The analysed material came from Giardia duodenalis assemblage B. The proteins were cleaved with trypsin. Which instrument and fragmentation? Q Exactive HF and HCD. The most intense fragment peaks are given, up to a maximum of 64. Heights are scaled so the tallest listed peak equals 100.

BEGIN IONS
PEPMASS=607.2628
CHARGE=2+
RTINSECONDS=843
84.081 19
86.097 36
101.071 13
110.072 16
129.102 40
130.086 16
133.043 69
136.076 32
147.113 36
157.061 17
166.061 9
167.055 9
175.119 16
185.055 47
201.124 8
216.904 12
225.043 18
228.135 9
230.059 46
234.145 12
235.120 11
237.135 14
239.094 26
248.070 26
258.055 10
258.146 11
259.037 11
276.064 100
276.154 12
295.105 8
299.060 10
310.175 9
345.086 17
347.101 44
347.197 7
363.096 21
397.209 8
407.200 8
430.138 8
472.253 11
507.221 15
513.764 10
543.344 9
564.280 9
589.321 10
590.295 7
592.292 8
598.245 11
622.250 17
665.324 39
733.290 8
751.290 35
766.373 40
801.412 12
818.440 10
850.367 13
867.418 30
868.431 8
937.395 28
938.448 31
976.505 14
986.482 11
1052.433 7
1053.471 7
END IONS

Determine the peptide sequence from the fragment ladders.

The neutral mass of the precursor (m/z 607.2628, 2+) is 1212.511 Da.

y ladder, read from the C-terminal end, beginning with water plus a proton (19.018):
y1 147.113: +128.095 = K
y2 310.175: +163.062 = Y
y3 397.209: +87.034 = S
y ion 665.324: +268.115 = a gap consistent with H + M
y ion 766.373: +101.049 = T
y ion 867.418: +101.045 = T
y ion 938.448: +71.030 = A
y ion 1053.471: +115.023 = D
Mass difference, last y ion to MH+: 160.05 = C(+57.02)

For the b series, read from the N-terminus and start from a proton (1.007):
b2 276.064: +275.057 = a gap consistent with C(+57.02) + D
b3 347.101: +71.037 = A

Together the steps give C(+57.02)DATT[gap 268.115]SYK, with each open stretch written as its mass.

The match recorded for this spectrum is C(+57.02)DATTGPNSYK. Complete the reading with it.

The gap of 268.115 is GPN, calculated 268.117.
Total: 1212.508 Da calculated, 1212.511 Da from the precursor.

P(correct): 0.99
Peak labels: 84.081 is K-NH3 immonium, 129.102 is y1-H2O, 130.086 is y1-NH3, 133.043 is a1, 136.076 is Y immonium, 147.113 is y1, 248.070 is a2, 258.055 is b2-H2O, 276.064 is b2, 310.175 is y2, 347.101 is b3, 397.209 is y3, 430.138 is b4-H2O, 590.295 is y5-H2O, 665.324 is y6, 766.373 is y7, 867.418 is y8, 938.448 is y9, 1053.471 is y10
Likely interfering peptide: C(+57.02)DSVEDC(+57.02)AEK, charge 2, m/z 606.73; its peaks: 276.154 is y2, 363.096 is b3, 507.221 is y4, 622.250 is y5, 751.290 is y6, 937.395 is y8